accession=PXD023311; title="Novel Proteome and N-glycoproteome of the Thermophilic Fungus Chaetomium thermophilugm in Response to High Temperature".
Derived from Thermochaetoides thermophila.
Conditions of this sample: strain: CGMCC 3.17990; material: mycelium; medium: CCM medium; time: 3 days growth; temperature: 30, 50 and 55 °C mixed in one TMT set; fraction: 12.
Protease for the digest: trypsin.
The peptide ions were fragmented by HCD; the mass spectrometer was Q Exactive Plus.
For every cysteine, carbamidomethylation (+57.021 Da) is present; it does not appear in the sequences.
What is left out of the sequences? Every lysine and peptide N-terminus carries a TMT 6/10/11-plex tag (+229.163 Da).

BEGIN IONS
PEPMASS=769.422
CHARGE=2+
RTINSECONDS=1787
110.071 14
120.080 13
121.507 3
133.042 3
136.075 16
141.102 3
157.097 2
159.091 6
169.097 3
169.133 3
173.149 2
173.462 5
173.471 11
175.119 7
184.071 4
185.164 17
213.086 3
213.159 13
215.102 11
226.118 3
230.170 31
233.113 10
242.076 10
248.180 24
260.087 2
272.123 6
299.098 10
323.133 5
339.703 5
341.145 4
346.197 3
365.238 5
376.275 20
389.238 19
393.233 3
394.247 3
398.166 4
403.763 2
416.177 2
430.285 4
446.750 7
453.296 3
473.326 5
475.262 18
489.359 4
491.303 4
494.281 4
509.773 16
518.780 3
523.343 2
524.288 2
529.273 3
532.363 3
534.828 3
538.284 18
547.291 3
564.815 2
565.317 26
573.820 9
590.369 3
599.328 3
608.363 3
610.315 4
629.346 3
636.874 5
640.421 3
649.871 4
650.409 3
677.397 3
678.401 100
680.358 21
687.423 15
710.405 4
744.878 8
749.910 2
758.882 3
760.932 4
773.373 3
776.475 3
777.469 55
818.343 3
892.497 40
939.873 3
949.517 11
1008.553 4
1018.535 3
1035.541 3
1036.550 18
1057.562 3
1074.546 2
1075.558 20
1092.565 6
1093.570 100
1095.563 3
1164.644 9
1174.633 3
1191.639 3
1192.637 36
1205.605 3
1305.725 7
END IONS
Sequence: YTAIVDGSGVLVD, probability 90%
Monoisotopic mass: 1536.8238 Da | Share of listed intensity explained: 58% | Bond coverage: 11 of 12 | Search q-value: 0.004 | Termini: one end was not made by the enzyme | Residues whose order the peaks leave open: V12-D13
Peak identities: immonium Y 136.075, int. GV 157.097, int. IV-CO 185.164, int. IV 213.159, y2-H2O 215.102, tag ion 230.170, y2 233.113, int. DGS-H2O 242.076, int. DGS 260.087, int. VDG 272.123, y3 346.197, a1 365.238, b1 393.233, b2 494.281, b3 565.317, a4 650.409, b4 678.401, b5 777.469, b6 892.497, b7 949.517, a8 1008.553, b8-H2O 1018.535, b8 1036.550, b9-H2O 1075.558, b9 1093.570, a10 1164.644, b10-H2O 1174.633, b10 1192.637, b11 1305.725